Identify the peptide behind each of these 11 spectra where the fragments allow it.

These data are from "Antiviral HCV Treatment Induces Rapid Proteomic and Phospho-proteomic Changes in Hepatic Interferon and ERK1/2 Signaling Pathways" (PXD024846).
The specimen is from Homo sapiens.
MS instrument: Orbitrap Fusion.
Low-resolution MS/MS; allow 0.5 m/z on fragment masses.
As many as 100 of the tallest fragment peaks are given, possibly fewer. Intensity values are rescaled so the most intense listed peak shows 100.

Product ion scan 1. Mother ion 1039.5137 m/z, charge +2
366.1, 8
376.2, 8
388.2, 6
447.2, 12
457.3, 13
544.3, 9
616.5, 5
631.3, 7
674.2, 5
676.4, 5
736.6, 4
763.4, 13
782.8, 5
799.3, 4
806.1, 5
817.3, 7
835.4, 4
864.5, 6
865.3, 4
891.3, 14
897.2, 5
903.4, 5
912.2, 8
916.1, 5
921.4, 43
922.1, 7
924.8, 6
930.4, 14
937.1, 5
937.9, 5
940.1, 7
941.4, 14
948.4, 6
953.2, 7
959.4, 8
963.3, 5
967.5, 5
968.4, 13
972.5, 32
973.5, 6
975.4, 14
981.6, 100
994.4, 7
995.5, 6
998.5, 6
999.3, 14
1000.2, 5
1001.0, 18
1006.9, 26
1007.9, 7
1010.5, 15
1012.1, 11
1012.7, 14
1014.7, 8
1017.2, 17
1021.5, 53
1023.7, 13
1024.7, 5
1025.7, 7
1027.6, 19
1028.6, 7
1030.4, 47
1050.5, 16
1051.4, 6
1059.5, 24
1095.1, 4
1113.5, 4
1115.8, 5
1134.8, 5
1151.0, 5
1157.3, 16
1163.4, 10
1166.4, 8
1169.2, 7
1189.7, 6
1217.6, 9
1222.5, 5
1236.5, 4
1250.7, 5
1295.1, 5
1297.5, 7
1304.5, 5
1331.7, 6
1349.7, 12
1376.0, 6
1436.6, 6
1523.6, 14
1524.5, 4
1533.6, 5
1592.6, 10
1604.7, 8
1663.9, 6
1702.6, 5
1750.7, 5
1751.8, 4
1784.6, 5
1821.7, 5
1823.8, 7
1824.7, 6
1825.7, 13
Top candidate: (+229.16)-SAS(+79.97)SSWLEGTSTQAK(+229.16)
Confidence in the match: tentative
Not ruled out: (+229.16)-SASS(+79.97)SWLEGTSTQAK(+229.16) (speculative); (+229.16)-S(+79.97)ASSSWLEGTSTQAK(+229.16) (speculative); (+229.16)-SASSS(+79.97)WLEGTSTQAK(+229.16) (speculative)
Peak labels (best match): y1+ = 376.2, y2+ = 447.2, y4+ = 676.4, y5+ = 763.4, y6+ = 864.5, y7+ = 921.4, y8+ = 1050.5, y9+ = 1163.4, y10+ = 1349.7, y11+ = 1436.6, y12+ = 1523.6, b2+ = 388.2, b8+ = 1157.3, b14+ = 1702.6, y7-H2O+ = 903.4, y10-H2O+ = 1331.7, y13-H3PO4+ = 1592.6, y14-H3PO4+ = 1663.9, b3-H3PO4+ = 457.3, b4-H3PO4+ = 544.3, b5-H3PO4+ = 631.3, b6-H3PO4+ = 817.3, b6-H2O+ = 897.2, b7-H3PO4+ = 930.4, b8-H3PO4+ = 1059.5, b10-H3PO4+ = 1217.6, b10-H2O+ = 1297.5, b11-H3PO4+ = 1304.5, b13-H3PO4+ = 1533.6, b14-H3PO4+ = 1604.7, p-H2O++ = 1030.4, y8+ M+1 = 1051.4, y12+ M+1 = 1524.5

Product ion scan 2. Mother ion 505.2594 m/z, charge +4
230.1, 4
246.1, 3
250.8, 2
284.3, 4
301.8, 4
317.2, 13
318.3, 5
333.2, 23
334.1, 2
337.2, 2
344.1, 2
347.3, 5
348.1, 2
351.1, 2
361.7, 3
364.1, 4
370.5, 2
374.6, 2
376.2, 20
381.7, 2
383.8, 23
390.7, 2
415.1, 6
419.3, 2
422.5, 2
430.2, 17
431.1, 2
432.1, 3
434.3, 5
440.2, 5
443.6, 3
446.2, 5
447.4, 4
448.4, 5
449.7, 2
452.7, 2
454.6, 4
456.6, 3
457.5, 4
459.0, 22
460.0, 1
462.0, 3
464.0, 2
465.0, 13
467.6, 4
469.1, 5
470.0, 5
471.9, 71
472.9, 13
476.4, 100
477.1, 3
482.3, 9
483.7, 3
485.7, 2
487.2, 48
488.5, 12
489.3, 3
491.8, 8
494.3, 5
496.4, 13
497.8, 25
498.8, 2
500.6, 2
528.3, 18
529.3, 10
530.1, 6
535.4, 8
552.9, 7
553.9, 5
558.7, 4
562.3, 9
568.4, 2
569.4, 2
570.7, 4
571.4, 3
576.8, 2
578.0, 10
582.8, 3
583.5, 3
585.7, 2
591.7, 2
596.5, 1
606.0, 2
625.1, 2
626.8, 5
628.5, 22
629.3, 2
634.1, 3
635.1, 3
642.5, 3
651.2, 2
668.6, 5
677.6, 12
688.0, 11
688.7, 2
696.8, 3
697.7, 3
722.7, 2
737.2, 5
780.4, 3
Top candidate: (+229.16)-NAIHTFVQSGS(+79.97)HLAAR
Confidence in the match: good
Not ruled out: (+229.16)-NAIHTFVQS(+79.97)GSHLAAR (speculative)
Peak labels (best match): y2+ = 246.1, y3+ = 317.2, y4+ = 430.2, b3+ = 528.3, b4++ = 333.2, b5++ = 383.8, y11-H3PO4++ = 578.0, y12-H3PO4++ = 628.5, y14+++ or b13-H3PO4+++ = 535.4, y12++ or b11-H3PO4++ = 677.6, y4+ M+1 = 431.1

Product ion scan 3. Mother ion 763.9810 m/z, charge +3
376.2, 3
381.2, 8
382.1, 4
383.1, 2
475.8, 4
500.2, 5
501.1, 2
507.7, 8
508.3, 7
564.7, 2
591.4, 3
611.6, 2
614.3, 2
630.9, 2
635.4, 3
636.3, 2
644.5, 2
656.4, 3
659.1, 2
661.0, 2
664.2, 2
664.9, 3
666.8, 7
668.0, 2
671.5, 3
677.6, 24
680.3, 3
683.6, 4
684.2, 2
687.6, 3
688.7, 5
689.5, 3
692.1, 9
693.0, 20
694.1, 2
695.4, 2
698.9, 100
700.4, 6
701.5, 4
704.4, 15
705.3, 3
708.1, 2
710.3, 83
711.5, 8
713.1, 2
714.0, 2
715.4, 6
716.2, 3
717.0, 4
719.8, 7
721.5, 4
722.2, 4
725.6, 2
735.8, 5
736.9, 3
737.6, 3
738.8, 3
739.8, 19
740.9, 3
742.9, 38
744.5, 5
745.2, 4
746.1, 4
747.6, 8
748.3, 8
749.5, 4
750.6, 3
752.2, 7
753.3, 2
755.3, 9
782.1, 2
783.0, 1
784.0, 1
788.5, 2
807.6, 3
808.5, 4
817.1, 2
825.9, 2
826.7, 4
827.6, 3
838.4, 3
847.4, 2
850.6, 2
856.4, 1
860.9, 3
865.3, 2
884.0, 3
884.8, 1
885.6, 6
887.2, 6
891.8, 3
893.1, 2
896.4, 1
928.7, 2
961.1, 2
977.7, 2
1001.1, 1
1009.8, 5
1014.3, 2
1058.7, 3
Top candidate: no peptide assigned

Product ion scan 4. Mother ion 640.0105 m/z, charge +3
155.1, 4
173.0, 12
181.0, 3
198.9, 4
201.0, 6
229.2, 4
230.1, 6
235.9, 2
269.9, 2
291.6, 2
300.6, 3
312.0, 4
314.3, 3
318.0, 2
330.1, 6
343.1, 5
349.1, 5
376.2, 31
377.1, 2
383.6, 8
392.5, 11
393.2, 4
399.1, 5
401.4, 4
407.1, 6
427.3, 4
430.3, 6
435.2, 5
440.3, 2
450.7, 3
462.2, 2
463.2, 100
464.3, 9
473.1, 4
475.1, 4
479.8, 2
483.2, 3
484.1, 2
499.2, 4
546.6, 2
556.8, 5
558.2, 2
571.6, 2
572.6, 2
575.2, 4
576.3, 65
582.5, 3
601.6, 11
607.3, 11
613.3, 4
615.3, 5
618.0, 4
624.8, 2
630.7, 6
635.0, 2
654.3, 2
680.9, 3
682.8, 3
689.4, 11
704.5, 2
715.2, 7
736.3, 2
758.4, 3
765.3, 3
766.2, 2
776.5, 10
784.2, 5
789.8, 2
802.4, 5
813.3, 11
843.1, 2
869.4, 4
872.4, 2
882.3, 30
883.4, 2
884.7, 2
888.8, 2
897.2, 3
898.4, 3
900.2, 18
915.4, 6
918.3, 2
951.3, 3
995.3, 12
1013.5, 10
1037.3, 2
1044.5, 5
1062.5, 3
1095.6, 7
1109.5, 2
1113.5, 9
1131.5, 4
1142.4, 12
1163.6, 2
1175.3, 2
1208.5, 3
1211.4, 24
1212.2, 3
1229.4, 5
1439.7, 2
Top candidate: (+229.16)-LSS(+79.97)TDSLESLLSK(+229.16)
Confidence in the match: fair
Not ruled out: (+229.16)-LSST(+79.97)DSLESLLSK(+229.16) (speculative)
Peak labels (best match): y1+ = 376.2, y2+ = 463.2, y3+ = 576.3, y4+ = 689.4, y5+ = 776.5, b1+ = 343.1, b2+ = 430.3, b5+ = 813.3, b6+ = 900.2, b6++ = 450.7, b7+ = 1013.5, b8+ = 1142.4, b9++ = 615.3, y5-H2O+ = 758.4, b3-H3PO4+ = 499.2, b6-H3PO4+ = 802.4, b6-H2O+ = 882.3, b7-H3PO4+ = 915.4, b8-H3PO4+ = 1044.5, b9-H3PO4+ = 1131.5, b9-H2O+ = 1211.4, p-H3PO4+++ = 607.3, y1+ M+1 = 377.1, y2+ M+1 = 464.3, b6-H2O+ M+1 = 883.4

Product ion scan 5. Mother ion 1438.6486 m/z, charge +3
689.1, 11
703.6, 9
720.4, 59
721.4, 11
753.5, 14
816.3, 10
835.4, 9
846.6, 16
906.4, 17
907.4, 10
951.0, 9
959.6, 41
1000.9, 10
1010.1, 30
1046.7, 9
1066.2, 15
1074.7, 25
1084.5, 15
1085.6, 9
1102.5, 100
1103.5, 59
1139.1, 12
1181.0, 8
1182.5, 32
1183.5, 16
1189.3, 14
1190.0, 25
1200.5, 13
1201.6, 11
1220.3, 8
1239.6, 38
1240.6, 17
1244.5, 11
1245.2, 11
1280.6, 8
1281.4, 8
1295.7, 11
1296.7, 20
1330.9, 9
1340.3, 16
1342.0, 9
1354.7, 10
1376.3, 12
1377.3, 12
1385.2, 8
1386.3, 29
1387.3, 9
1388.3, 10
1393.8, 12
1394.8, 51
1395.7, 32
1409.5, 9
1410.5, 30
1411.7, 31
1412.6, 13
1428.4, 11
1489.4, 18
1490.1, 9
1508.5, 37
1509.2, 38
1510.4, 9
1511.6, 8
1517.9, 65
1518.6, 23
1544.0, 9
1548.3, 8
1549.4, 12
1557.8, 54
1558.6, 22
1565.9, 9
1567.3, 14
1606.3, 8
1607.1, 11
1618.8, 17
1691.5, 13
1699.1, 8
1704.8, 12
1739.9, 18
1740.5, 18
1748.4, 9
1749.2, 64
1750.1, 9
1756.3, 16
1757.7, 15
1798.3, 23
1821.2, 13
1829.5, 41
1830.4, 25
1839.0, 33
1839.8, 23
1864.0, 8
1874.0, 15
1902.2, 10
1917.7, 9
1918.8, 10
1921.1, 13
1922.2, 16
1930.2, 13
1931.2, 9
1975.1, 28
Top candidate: (+229.16)-QISYNYSDLDQS(+79.97)NVTEETPEGEEHHPVADTENK(+229.16)
Confidence in the match: tentative
Not ruled out: (+229.16)-QISYNYSDLDQSNVTEET(+79.97)PEGEEHHPVADTENK(+229.16) (speculative); (+229.16)-QISYNYSDLDQSNVT(+79.97)EETPEGEEHHPVADTENK(+229.16) (speculative); (+229.16)-QIS(+79.97)YNYSDLDQSNVTEETPEGEEHHPVADTENK(+229.16) (speculative)
Peak labels (best match): y4+ = 720.4, y6+ = 906.4, y8+ = 1102.5, y9+ = 1239.6, y11++ = 753.5, y15+ = 1917.7, y15++ = 959.6, y16++ = 1010.1, y17++ = 1074.7, y18++ = 1139.1, b8+ = 1200.5, b10+ = 1428.4, b27++ = 1704.8, y23-H3PO4++ = 1394.8, b8-H2O+ = 1182.5, b10-H2O+ = 1410.5, b24-H3PO4++ = 1489.4, b29-H3PO4++ = 1749.2, b31-H3PO4++ = 1864.0, b32-H3PO4++ = 1921.1, y5+ or b5+ = 835.4, y8-H2O+ or b16++ = 1084.5, y19++ or b18-H2O++ = 1190.0, y25++ or b25-H3PO4++ = 1557.8, b26-H3PO4++ or y26-H2O++ = 1606.3, y28++ or b28++ = 1740.5, y6+ M+1 = 907.4, y8+ M+1 = 1103.5, b8-H2O+ M+1 = 1183.5, b8+ M+1 = 1201.6, y9+ M+1 = 1240.6

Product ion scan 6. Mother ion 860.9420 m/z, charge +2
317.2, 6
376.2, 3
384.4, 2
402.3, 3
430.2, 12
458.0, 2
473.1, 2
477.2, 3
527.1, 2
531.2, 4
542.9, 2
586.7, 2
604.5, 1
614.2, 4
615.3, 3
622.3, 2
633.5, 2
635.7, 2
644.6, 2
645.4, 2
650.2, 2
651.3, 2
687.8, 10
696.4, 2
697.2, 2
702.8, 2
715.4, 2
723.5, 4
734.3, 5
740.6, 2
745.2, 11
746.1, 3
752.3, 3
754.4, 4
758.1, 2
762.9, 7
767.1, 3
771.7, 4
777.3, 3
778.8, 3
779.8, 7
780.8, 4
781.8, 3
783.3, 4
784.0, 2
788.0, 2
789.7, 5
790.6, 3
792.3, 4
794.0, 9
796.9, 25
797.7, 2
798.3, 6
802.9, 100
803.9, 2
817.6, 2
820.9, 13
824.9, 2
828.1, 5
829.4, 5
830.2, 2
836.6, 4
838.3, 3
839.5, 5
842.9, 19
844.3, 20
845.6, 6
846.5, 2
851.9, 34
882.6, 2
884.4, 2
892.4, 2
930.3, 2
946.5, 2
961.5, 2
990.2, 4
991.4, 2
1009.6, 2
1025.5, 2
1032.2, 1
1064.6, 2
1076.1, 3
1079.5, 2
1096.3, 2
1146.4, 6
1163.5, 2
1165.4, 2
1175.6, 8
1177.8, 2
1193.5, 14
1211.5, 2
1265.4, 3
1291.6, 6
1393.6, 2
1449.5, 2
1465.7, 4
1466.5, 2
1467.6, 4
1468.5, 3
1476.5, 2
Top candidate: (+229.16)-SLPSTS(+79.97)STSSTK(+229.16)
Confidence in the match: fair
Not ruled out: (+229.16)-SLPST(+79.97)SSTSSTK(+229.16) (speculative); (+229.16)-SLPS(+79.97)TSSTSSTK(+229.16) (speculative)
Peak labels (best match): y1+ = 376.2, y2+ = 477.2, y4+ = 651.3, y5+ = 752.3, y6+ = 839.5, y10+ = 1291.6, b1+ = 317.2, b2+ = 430.2, b4+ = 614.2, y5-H2O+ = 734.3, y10-H3PO4+ = 1193.5, b10-H3PO4+ = 1146.4, a2+ = 402.3, p-H2O++ = 851.9

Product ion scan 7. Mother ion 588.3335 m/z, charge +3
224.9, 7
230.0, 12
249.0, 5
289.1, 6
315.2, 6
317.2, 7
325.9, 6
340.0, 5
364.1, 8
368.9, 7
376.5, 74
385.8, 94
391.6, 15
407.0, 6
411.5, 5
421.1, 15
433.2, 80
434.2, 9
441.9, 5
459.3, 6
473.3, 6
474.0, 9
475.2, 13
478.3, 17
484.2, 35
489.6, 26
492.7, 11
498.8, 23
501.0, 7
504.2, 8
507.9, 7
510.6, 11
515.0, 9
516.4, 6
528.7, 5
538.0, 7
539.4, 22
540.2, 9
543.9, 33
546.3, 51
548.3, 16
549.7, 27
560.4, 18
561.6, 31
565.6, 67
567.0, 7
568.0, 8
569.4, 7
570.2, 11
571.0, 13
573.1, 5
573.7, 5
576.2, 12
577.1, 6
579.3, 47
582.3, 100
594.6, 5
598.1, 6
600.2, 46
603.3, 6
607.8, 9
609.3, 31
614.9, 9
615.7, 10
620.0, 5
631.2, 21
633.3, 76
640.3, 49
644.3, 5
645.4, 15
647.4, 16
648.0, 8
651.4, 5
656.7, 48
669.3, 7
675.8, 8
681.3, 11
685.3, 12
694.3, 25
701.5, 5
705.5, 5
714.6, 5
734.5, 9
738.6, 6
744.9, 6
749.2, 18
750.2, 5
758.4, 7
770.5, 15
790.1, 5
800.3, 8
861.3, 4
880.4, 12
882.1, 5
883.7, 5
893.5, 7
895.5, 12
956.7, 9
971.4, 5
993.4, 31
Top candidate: (+229.16)-SS(+79.97)PSVLIHSLGK(+229.16)
Confidence in the match: good
Not ruled out: (+229.16)-S(+79.97)SPSVLIHSLGK(+229.16) (speculative)
Peak labels (best match): y1+ = 376.5, y2+ = 433.2, y3+ = 546.3, y4+ = 633.3, y5+ = 770.5, y5++ = 385.8, y7++ = 498.8, y8++ = 548.3, y10++ = 640.3, b2+ = 484.2, b6+ = 880.4, b7+ = 993.4, b8++ = 565.6, b9++ = 609.3, b11++ = 694.3, b4-H3PO4+ = 570.2, b5-H3PO4+ = 669.3, b5-H2O+ = 749.2, b6-H3PO4++ = 391.6, b7-H3PO4+ = 895.5, b9-H3PO4++ = 560.4, b11-H3PO4++ = 645.4, p-H2O+++ = 582.3, y2+ M+1 = 434.2, b5-H2O+ M+1 = 750.2

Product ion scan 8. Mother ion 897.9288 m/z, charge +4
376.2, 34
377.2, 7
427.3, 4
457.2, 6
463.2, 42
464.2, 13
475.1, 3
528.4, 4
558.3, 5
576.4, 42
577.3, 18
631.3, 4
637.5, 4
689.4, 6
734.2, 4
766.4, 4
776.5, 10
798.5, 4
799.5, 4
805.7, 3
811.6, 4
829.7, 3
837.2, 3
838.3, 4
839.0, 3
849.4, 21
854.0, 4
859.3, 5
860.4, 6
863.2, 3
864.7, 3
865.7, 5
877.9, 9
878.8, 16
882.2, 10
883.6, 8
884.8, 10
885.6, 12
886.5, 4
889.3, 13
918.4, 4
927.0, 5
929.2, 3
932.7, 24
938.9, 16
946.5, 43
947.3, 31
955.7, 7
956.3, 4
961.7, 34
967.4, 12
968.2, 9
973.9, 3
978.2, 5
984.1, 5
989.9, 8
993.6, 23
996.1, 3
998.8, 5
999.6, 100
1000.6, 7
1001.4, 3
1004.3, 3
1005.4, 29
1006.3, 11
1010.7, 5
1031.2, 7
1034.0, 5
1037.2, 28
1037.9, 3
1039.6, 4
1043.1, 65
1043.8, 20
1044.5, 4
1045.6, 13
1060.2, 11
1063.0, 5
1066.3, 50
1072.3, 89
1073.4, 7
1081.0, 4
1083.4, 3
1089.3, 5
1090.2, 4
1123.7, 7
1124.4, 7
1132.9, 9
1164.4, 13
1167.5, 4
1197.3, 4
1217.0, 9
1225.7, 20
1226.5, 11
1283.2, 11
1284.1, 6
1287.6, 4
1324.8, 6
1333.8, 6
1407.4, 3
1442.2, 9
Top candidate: (+229.16)-SGT(+79.97)PTQDEM(+15.99)M(+15.99)DK(+229.16)PTSSSVDTM(+15.99)SLLSK(+229.16)
Confidence in the match: tentative
Not ruled out: (+229.16)-S(+79.97)GTPTQDEM(+15.99)M(+15.99)DK(+229.16)PTSSSVDTM(+15.99)SLLSK(+229.16) (speculative); (+229.16)-SGTPT(+79.97)QDEM(+15.99)M(+15.99)DK(+229.16)PTSSSVDTM(+15.99)SLLSK(+229.16) (speculative)
Peak labels (best match): y1+ = 376.2, y2+ = 463.2, y3+ = 576.4, y4+ = 689.4, y5+ = 776.5, y14++ = 849.4, b14++ = 1045.6, b16++ = 1132.9, b18++ = 1225.7, b19++ = 1283.2, b20++ = 1333.8, y3-H2O+ = 558.3, b3-H3PO4+ = 457.2, b16-H3PO4++ = 1083.4, b18-NH3++ or b18-H2O++ = 1217.0, y1+ M+1 = 377.2, y2+ M+1 = 464.2, y3+ M+1 = 577.3

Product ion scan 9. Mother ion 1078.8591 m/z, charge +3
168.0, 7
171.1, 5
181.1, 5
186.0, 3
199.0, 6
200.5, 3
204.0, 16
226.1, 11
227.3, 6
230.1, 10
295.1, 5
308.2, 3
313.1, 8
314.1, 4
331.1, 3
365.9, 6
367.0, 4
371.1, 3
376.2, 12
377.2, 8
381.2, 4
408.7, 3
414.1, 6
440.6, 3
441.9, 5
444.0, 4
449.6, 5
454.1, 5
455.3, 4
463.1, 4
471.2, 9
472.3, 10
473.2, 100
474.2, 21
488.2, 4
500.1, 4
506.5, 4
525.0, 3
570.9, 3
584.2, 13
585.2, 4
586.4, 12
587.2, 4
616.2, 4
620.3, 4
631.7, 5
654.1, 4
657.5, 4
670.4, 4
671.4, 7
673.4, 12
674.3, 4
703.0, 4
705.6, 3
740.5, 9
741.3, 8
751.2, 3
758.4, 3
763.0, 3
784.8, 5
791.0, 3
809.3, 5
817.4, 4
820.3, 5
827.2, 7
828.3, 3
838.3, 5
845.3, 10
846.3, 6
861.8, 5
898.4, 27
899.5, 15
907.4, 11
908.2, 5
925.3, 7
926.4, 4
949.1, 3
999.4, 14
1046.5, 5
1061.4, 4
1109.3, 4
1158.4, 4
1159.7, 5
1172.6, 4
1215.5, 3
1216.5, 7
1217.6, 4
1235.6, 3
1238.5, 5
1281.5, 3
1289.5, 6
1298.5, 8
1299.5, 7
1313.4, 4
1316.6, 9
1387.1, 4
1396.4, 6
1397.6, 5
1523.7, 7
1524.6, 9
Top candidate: (+229.16)-TAS(+79.97)ISSSPSEGTPTVGSYGC(+57.02)TPQSLPK(+229.16)
Confidence in the match: good
Not ruled out: (+229.16)-T(+79.97)ASISSSPSEGTPTVGSYGC(+57.02)TPQSLPK(+229.16) (speculative)
Peak labels (best match): y1+ = 376.2, y2+ = 473.2, y3+ = 586.4, y4+ = 673.4, y6+ = 898.4, y7+ = 999.4, y8+ = 1159.7, y9+ = 1216.5, y12+ = 1523.7, b1+ = 331.1, b11+ = 1313.4, b3-H3PO4+ = 471.2, b4-H3PO4+ = 584.2, b5-H3PO4+ = 671.4, b6-H2O+ = 838.3, b7-H3PO4+ = 845.3, b10-H3PO4+ = 1158.4, b10-H2O+ = 1238.5, b11-H3PO4+ = 1215.5, y2+ M+1 = 474.2, b4-H3PO4+ M+1 = 585.2, y3+ M+1 = 587.2, y4+ M+1 = 674.3, b7-H3PO4+ M+1 = 846.3, y6+ M+1 = 899.5

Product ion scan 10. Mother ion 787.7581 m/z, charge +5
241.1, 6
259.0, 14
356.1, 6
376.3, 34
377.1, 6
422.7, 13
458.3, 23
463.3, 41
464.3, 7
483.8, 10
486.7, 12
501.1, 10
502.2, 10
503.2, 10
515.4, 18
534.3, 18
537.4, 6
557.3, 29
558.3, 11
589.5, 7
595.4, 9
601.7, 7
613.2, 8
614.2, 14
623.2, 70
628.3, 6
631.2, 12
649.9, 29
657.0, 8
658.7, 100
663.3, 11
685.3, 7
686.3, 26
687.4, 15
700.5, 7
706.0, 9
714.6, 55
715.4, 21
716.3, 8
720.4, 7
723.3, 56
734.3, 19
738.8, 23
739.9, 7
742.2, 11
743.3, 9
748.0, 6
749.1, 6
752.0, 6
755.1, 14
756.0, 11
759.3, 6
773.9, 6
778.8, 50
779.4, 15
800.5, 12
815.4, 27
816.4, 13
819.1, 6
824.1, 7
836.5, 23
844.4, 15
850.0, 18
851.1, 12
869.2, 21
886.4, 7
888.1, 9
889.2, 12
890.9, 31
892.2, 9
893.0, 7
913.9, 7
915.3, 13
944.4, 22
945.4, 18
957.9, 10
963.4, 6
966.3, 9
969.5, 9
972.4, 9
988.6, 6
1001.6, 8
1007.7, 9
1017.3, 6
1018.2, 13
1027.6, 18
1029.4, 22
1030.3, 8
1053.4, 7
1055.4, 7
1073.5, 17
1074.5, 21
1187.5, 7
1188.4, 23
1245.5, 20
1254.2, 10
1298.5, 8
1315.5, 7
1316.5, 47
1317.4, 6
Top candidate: none found

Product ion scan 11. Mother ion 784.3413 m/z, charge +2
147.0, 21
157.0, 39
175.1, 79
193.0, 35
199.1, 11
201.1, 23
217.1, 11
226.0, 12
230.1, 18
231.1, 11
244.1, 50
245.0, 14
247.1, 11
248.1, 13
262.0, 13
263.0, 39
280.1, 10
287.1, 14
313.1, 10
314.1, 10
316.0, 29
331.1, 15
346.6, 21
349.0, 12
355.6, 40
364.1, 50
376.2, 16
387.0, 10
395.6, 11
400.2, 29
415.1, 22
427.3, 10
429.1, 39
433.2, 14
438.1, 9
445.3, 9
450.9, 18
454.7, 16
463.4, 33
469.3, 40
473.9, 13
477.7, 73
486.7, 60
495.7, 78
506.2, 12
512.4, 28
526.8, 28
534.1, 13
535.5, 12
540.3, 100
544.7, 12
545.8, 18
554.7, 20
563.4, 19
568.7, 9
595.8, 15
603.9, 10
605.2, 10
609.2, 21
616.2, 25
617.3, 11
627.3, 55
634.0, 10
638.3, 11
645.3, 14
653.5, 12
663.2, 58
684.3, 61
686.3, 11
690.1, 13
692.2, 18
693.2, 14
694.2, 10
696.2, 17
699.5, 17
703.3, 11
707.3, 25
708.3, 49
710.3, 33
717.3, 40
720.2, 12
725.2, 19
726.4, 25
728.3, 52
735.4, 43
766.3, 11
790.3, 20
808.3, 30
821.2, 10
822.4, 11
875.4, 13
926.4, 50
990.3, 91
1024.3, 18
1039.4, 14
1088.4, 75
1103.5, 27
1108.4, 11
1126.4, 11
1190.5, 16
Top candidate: (+229.16)-GLS(+79.97)ASTM(+15.99)DLSSSS
Confidence in the match: firm
Peak labels: y2+ = 193.0, y3+ = 280.1, b1+ = 287.1, b2+ = 400.2, b4+ = 638.3, b5+ = 725.2, b8+ = 1088.4, b3-H3PO4+ = 469.3, b4-H3PO4+ = 540.3, b5-H3PO4+ = 627.3, b5-H2O+ = 707.3, b6-H3PO4+ = 728.3, b7-H3PO4+ = 875.4, b8-H3PO4+ = 990.3, b9-H3PO4+ = 1103.5, b10-H3PO4+ = 1190.5, p-H3PO4++ = 735.4